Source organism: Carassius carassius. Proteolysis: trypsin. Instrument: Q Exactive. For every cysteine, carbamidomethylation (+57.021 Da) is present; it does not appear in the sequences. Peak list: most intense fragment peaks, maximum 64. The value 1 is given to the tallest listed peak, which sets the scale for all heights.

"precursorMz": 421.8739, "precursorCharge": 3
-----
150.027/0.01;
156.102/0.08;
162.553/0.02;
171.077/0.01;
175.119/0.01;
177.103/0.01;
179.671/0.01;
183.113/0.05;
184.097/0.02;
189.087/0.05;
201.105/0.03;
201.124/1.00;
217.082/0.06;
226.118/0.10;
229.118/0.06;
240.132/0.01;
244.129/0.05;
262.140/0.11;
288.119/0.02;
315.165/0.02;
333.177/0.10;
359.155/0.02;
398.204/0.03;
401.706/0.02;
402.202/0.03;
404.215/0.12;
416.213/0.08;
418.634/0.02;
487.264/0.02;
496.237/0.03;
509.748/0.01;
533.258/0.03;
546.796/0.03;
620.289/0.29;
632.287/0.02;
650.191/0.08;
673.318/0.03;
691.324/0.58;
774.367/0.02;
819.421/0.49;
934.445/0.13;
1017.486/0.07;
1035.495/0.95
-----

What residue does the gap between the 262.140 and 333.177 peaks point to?
The residue mass of alanine (A) is 71.037, which matches the gap of 71.037.

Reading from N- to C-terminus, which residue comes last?
Lysine (K)

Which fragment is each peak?
201.124: a2
1035.495: y10
691.324: y7
819.421: y8
620.289: y6
934.445: y9
404.215: y4
262.140: y2
333.177: y3
416.213: int. TDKA
1017.486: y10-H2O
229.118: b2
217.082: int. TD
244.129: y2-H2O
189.087: int. TD-CO
673.318: y7-H2O
533.258: y5
288.119: int. ASE
359.155: int. ASEA
315.165: y3-H2O

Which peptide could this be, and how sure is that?
DLTDKASEAADK
How sure: high
Close rivals: n/a

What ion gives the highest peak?
m/z: 201.124 | Ion: a2 | Description: the first 2 residues (DL), charge 1+, minus CO